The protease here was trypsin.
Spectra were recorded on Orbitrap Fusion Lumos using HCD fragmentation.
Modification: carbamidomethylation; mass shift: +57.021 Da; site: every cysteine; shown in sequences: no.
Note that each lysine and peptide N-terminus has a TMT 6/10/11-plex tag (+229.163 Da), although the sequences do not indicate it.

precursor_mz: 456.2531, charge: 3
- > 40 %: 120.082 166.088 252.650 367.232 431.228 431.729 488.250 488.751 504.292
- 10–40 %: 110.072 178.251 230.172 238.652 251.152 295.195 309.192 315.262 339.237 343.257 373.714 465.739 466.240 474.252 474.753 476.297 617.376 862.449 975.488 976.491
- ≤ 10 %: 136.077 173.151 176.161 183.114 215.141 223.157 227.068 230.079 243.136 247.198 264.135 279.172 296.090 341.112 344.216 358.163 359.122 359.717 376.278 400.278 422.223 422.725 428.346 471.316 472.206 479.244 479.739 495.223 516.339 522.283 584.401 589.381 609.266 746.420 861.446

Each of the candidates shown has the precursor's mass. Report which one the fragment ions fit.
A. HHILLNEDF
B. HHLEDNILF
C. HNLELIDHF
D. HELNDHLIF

Option B. Compare the matched b and y ions: 6 for A, 13 for B, 2 for C and 5 for D.

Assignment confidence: 99%
Peak assignments:
m/z 120.082: Imm-F
m/z 504.292: b2
m/z 367.232: b1
m/z 166.088: y1
m/z 431.228: b5²⁺
m/z 252.650: b2²⁺
m/z 488.250: b6²⁺
m/z 373.714: b4²⁺
m/z 230.172: intact tag
m/z 309.192: b3²⁺
m/z 110.072: Imm-H
m/z 617.376: b3
m/z 476.297: a2
m/z 975.488: b6
m/z 339.237: a1
m/z 251.152: int(HL)
m/z 479.739: b6-NH3²⁺
m/z 341.112: int(EDN-H2O)
m/z 243.136: int(LE)
m/z 861.446: b5
m/z 359.122: int(EDN)
m/z 215.141: int(LE-CO)
m/z 422.725: b5-H2O²⁺ isotope
m/z 746.420: b4
m/z 422.223: b5-H2O²⁺
m/z 472.206: int(LEDN)
m/z 279.172: y2
m/z 358.163: int(LED)
m/z 230.079: int(DN)
m/z 479.244: b6-H2O²⁺
m/z 223.157: int(HL-CO)
m/z 589.381: a3
m/z 495.223: int(HLED)